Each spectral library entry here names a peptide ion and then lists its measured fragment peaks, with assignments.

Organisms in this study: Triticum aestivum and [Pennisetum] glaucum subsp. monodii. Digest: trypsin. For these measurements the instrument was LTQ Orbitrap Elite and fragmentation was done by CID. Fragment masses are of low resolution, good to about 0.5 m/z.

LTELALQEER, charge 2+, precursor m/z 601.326
274.2, int 13
288.3, int 53
326.2, int 19 (b3-H2O)
327.2, int 30
344.2, int 15 (b3)
353.3, int 41
397.2, int 11
433.4, int 35 (y3)
438.4, int 15
440.3, int 25
449.6, int 16
457.2, int 14 (b4)
465.4, int 14
466.5, int 17
470.3, int 12
488.5, int 17
494.7, int 13
508.1, int 18
510.3, int 34 (b5-H2O)
511.5, int 13 (b5-H2O M+1)
512.5, int 14
517.5, int 12
527.4, int 21
528.3, int 29 (b5)
529.4, int 12 (b5 M+1)
530.5, int 19
535.3, int 14
541.4, int 16
543.3, int 15 (y4-H2O)
545.1, int 12 (y9 2+)
548.3, int 24
555.6, int 12
558.4, int 12
559.4, int 54
561.3, int 61 (y4)
562.3, int 29 (y4 M+1)
565.6, int 17
566.5, int 17
571.2, int 24
572.0, int 11
573.6, int 17
575.7, int 17
623.4, int 17 (b6-H2O)
633.4, int 15
641.5, int 15 (b6)
658.7, int 11
674.4, int 81 (y5)
675.4, int 33 (y5 M+1)
676.6, int 15
684.5, int 17
720.4, int 100
721.4, int 20
745.4, int 58 (y6)
746.4, int 29 (y6 M+1)
752.0, int 16
833.6, int 20
858.5, int 29 (y7)
859.7, int 13 (y7 M+1)
897.6, int 49
898.5, int 27
929.7, int 16
946.6, int 13
987.8, int 23 (y8)
988.7, int 16 (y8 M+1)
Match confidence: 99%

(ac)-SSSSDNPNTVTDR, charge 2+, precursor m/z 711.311
286.3, int 5
290.0, int 4 (y2)
293.1, int 7
303.9, int 3
373.1, int 8
391.1, int 45 (y3 or b4)
392.3, int 9
404.1, int 4
406.4, int 6
419.2, int 11
433.2, int 3
450.3, int 3
452.1, int 3
458.9, int 4 (y8 2+)
470.3, int 6
488.3, int 11 (b5-H2O)
490.3, int 18 (y4)
491.2, int 15
506.2, int 4 (b5)
557.4, int 4
584.1, int 8
585.3, int 7
591.3, int 9 (y5)
592.3, int 5
594.5, int 4
602.2, int 7 (b6-H2O)
603.7, int 12
620.2, int 19 (b6)
621.4, int 4 (b6 M+1)
629.5, int 5
637.7, int 3
638.4, int 16
646.3, int 5
647.0, int 23 (y12 2+)
662.6, int 5
666.7, int 5
668.1, int 6
672.6, int 4
675.5, int 9
676.3, int 13
677.5, int 8
678.8, int 5
680.4, int 4
681.8, int 3
684.4, int 7
784.4, int 13 (y7-H2O)
785.4, int 11
802.4, int 100 (y7)
803.4, int 22 (y7 M+1)
817.5, int 3
899.3, int 5
915.3, int 6 (b9-NH3)
916.4, int 17 (y8)
917.5, int 5 (y8 M+1)
932.5, int 14 (b9)
933.5, int 4 (b9 M+1)
978.7, int 4
995.5, int 5
996.4, int 6
1013.4, int 21 (b10-H2O or y9-H2O)
1014.5, int 12
1031.5, int 24 (y9 or b10)
1032.6, int 11
1118.5, int 6 (y10)
Match confidence: 99%